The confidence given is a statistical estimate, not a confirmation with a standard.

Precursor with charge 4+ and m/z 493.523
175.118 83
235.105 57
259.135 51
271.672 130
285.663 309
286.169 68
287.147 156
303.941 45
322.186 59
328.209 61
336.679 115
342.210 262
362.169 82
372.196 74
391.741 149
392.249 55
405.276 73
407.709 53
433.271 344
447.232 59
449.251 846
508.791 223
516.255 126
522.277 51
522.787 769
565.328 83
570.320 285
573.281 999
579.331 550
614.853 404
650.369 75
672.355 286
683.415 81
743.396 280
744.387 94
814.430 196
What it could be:
1. [+304.2071]-QHLVDFLAAVGGHFR - very high
Monoisotopic mass: 1970.0811 Da
Matched intensity: 87%
Backbone bonds with an ion: 13 of 14
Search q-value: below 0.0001
Neutral mass: 1970.063 Da
Matched peaks:
175.118 83 y1+
235.105 57 unknown
259.135 51 unknown
271.672 130 unknown
285.663 309 b2++
286.169 68 unknown
287.147 156 y5++
303.941 45 unknown
322.186 59 y2+
328.209 61 unknown
336.679 115 y6++
342.210 262 b3++
362.169 82 int VDF
372.196 74 y7++
391.741 149 b4++
392.249 55 unknown
405.276 73 a1+
407.709 53 unknown
433.271 344 b1+
447.232 59 unknown
449.251 846 b5++
508.791 223 unknown
516.255 126 y4+
522.277 51 unknown
522.787 769 b6++
565.328 83 unknown
570.320 285 b7-H2O++
573.281 999 y5+
579.331 550 b7++
614.853 404 b8++
650.369 75 b9++
672.355 286 y6+
683.415 81 b3+
743.396 280 y7+
744.387 94 unknown
814.430 196 y8+

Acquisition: Organisms in this study: Homo sapiens and Bos taurus. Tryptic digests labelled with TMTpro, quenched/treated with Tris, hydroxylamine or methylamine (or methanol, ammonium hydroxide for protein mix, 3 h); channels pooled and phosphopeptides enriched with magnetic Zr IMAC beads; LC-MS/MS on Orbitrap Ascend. Sample details: strain: Expi293; material: cell line tryptic peptides; treatment: Tris quench. The digestion used trypsin. The spectra come from Orbitrap Ascend, and fragmentation was by HCD.